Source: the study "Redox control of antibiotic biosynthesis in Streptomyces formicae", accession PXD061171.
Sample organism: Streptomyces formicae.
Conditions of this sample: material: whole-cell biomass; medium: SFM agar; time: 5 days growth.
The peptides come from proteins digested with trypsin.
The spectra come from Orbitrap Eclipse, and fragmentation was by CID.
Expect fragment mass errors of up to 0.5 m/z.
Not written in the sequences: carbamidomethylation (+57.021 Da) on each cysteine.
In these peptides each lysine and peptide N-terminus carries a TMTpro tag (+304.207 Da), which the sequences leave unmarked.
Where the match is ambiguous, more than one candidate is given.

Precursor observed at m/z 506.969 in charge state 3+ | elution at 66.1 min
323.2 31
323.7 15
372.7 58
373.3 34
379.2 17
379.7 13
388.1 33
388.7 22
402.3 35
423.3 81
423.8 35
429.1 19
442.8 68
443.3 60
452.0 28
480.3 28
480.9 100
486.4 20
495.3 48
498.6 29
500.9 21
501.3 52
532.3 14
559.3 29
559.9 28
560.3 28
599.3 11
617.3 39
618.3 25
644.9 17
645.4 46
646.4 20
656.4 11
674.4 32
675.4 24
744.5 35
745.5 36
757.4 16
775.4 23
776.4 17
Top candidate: NILVTGGGTGIGR (0.99)
Modified residues: only the fixed ones; Elemental formula: C59[13C]7H116N18[15N]2O20; Monoisotopic mass: 1517.8850 Da; Intensity explained: 41%; Cleavages seen: 8 of 12; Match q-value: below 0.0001; Measured neutral mass: 1517.885 Da
Ion assignments: 388.1 is y9 2+; 402.3 is y4; 442.8 is b6-H2O 2+; 452.0 is b6 2+; 480.3 is b7 2+; 501.3 is precursor-H2O 3+; 532.3 is b2; 559.3 is b9 2+; 599.3 is y7-H2O; 617.3 is y7; 644.9 is b11 2+; 645.4 is b3; 646.4 is b3 isotope; 656.4 is y8-H2O; 674.4 is y8; 744.5 is b4; 757.4 is y9-H2O; 775.4 is y9